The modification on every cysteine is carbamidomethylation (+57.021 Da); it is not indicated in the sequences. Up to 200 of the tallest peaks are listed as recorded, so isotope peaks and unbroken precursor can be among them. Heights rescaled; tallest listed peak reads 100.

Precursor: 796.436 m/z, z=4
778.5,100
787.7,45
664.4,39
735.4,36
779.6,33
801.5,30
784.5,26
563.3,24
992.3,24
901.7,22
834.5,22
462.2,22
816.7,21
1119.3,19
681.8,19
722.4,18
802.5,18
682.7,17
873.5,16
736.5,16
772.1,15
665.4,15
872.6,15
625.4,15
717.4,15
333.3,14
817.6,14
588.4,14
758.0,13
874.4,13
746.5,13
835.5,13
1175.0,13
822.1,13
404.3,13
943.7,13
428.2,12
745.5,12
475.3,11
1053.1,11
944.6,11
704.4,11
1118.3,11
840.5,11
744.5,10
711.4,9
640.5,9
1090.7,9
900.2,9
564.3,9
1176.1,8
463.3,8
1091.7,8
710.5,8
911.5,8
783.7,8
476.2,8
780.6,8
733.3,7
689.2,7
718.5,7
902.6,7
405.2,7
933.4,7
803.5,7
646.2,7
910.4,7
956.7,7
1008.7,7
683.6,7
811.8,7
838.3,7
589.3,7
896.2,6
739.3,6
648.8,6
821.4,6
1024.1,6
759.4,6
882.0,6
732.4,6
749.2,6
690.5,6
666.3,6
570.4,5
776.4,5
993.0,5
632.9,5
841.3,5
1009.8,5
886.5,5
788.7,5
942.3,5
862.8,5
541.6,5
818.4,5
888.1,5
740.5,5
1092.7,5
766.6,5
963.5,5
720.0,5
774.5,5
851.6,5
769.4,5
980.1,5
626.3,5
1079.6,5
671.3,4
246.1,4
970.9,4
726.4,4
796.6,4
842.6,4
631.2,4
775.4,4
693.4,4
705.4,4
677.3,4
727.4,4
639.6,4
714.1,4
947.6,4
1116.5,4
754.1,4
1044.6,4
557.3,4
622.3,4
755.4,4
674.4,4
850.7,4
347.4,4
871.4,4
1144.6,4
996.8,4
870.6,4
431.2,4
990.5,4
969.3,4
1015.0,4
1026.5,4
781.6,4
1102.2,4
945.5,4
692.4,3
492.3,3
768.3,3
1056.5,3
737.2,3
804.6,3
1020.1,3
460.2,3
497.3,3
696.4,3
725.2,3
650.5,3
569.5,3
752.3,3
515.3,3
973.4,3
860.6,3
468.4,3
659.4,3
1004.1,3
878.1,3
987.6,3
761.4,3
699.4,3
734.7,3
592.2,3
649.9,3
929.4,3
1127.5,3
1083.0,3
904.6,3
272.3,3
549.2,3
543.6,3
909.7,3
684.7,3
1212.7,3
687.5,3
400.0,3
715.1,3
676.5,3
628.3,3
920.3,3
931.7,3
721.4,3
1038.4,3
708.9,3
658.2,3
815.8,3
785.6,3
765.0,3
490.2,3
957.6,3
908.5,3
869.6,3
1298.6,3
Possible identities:
- SKVAERPAVVVLIGGTDDKPAMIVATTESAR as its M+1 isotope | tentative, 50%
- SKVAER(+0.98)PAVVVLIGGTDDKPAMIVATTESAR | doubtful, 25%
- another sequence or form | doubtful, 25%
The extra dalton could be deamidation or an isotope peak.
Observed mass: 3181.715 Da (M+1 peak)
Ions assigned (first sequence): y3 (333.3), y4 (462.2), y4 isotope (463.3), b5 (515.3), y5 (563.3), y5 isotope (564.3), y17³⁺ (588.4), b12²⁺ (625.4), y6 (664.4), y6 isotope (665.4), y7-H2O (717.4), y7-H2O isotope (718.5), y7 (735.4), y7 isotope (736.5), y14²⁺ (745.5), y8 (834.5), y8 isotope (835.5), b22²⁺ (1118.3), b23²⁺ (1175.0)

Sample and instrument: The sample derives from Cutibacterium granulosum DSM 20700. The protein sample was treated with trypsin for digestion. Instrument used: Orbitrap Fusion Lumos. Fragmentation used: CID. Fragments were measured at unit resolution, so match them within 0.5 m/z.